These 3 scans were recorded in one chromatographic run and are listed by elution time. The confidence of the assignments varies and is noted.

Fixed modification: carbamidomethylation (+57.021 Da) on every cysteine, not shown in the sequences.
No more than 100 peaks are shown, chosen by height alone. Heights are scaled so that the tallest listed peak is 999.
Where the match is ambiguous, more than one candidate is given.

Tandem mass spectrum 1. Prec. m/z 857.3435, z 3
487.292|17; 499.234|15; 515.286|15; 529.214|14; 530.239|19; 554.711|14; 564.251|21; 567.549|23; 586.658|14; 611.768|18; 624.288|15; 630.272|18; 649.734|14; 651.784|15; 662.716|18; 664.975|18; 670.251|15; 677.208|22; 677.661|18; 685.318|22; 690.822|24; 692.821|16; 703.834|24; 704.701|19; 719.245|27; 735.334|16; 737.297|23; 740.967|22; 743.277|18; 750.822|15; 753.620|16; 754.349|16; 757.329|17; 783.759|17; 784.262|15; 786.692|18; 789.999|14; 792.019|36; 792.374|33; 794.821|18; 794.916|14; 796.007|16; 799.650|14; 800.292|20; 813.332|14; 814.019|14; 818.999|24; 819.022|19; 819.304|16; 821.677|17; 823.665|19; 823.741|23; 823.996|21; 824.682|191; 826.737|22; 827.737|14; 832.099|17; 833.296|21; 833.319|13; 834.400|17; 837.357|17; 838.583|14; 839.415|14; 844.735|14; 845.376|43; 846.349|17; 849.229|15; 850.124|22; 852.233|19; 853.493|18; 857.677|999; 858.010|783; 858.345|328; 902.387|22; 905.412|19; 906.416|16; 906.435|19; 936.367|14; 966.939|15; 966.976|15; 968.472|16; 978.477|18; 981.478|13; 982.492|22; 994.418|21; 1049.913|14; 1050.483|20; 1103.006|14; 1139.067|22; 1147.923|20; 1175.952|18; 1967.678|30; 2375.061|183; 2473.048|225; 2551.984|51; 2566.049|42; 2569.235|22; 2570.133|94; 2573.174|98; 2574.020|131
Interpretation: S(ph)SESS(ph)PNHSLHNEVADDSQLEK
P(correct): 0.25
Runners-up: SSES(ph)S(ph)PNHSLHNEVADDSQLEK 0.20; SS(ph)ESS(ph)PNHSLHNEVADDSQLEK 0.15; S(ph)SES(ph)SPNHSLHNEVADDSQLEK 0.05
Positional isomers that this scan does not fully resolve.
Ions assigned (best match): 834.400 [y7], 905.412 [y8], 624.288 [y11²⁺], 692.821 [y12²⁺], 966.939 [y17²⁺], 719.245 [b12²⁺], 783.759 [b13²⁺], 833.296 [b14²⁺], 1147.923 [b20²⁺], 670.251 [b12-H3PO4²⁺], 824.682 [p-H3PO4³⁺], 784.262 [b13²⁺ isotope], 906.416 [y8 isotope]

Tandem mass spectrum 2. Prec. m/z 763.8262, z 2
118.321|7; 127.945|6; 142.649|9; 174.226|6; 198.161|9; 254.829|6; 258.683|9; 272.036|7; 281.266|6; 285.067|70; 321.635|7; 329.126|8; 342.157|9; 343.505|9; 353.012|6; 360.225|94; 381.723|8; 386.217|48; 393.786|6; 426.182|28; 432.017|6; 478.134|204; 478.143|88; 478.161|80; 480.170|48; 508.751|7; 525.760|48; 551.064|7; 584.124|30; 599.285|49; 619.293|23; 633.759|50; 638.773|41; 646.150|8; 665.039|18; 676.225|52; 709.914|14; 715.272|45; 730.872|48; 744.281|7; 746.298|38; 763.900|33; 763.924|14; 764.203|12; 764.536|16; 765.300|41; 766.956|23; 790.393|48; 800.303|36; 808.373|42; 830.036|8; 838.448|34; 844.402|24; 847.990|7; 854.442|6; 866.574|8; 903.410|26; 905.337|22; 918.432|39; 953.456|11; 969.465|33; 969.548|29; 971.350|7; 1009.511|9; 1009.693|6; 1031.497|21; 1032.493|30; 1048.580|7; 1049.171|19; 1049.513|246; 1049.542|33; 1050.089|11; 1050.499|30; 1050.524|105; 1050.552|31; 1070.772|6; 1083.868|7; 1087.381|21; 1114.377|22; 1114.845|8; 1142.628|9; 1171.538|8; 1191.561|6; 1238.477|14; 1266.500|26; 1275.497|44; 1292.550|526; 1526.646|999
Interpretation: SFY(ph)PY(ph)IHVVNK
P(correct): 0.90
Error: -1.9 ppm; Share of listed intensity explained: 56%; Backbone bonds with an ion: 4 of 10; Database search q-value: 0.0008; Order not fixed by the main ion series: S1-F2, P4-V8, N10-K11
Ions assigned: 360.225 [y3], 1049.513 [y8], 1292.550 [y9], 478.134 [b3], 1266.500 [b9], 633.759 [b9²⁺], 1032.493 [y8-NH3], 1275.497 [y9-NH3], 1526.646 [p], 584.124 [Y(ph)PY(ph) internal]

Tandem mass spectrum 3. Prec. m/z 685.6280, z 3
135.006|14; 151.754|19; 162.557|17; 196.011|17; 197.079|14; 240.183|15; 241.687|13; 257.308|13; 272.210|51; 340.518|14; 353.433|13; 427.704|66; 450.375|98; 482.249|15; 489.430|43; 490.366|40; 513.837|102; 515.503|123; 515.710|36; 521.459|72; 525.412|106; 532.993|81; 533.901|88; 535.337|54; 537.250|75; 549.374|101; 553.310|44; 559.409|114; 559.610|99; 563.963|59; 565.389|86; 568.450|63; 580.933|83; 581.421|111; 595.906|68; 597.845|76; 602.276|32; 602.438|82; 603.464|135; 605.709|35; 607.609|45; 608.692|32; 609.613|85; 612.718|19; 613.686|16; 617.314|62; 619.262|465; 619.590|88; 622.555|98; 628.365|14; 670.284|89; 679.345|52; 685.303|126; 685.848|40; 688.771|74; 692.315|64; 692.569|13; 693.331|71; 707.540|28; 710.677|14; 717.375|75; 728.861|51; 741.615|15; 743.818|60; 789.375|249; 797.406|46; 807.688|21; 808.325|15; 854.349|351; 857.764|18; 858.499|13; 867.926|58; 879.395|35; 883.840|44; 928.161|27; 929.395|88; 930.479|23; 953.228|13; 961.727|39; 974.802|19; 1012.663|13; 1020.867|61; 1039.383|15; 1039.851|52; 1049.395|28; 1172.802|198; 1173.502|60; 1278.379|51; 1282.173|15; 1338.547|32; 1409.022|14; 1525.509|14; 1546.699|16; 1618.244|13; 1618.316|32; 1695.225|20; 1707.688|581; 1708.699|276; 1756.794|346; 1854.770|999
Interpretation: TVFPFSY(ph)QESPPRS(ph)PR
P(correct): 0.30
Runners-up: TVFPFSYQES(ph)PPRS(ph)PR 0.20
Positional isomers that this scan does not fully resolve.
Ions assigned (best match): 692.315 [y5], 789.375 [y6], 688.771 [y10²⁺], 1707.688 [y13], 854.349 [y13²⁺], 1854.770 [y14], 679.345 [b6], 1756.794 [y14-H3PO4], 883.840 [b14-NH3²⁺], 1708.699 [y13 isotope]

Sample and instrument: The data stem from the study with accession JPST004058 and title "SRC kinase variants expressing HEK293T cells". The biological material was derived from Homo sapiens. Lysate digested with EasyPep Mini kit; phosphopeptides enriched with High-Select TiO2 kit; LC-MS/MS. Cleavage enzyme: trypsin.